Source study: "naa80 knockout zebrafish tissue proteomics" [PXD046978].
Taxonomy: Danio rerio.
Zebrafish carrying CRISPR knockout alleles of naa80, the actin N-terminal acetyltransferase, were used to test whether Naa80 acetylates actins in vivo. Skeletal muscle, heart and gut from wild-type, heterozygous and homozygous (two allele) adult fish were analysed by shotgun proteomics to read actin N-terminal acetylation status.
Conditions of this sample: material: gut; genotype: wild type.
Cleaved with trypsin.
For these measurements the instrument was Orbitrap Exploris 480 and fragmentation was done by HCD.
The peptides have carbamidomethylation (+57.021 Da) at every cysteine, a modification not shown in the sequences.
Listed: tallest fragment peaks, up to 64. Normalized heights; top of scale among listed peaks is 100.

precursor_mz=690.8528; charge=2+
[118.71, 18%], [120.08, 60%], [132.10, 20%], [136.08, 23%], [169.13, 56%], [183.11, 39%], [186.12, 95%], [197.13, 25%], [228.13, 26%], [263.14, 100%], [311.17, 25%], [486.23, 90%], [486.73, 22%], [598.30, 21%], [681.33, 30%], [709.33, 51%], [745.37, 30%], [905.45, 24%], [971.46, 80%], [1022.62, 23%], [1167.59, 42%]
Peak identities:
mz,ion
263.14,y2+
598.30,y5+
745.37,y6+
971.46,y8+
486.23,y8++
1167.59,y10+
311.17,b3+
186.12,a2+
169.13,int(VP-CO)
197.13,int(VP)
709.33,int(PEFPTH)
120.08,immonium F
Best hit: NVPVPEFPTHPF
Posterior probability: 0.99
Molecular formula: C67H93N15O17; Calculated monoisotopic mass: 1379.6874 Da; Bond coverage: 6 of 11; Observed mass: 1379.691 Da; Specificity: one end was not made by the enzyme; Order taken from the database: N1-V2, P5-E6, P8-H10, P11-F12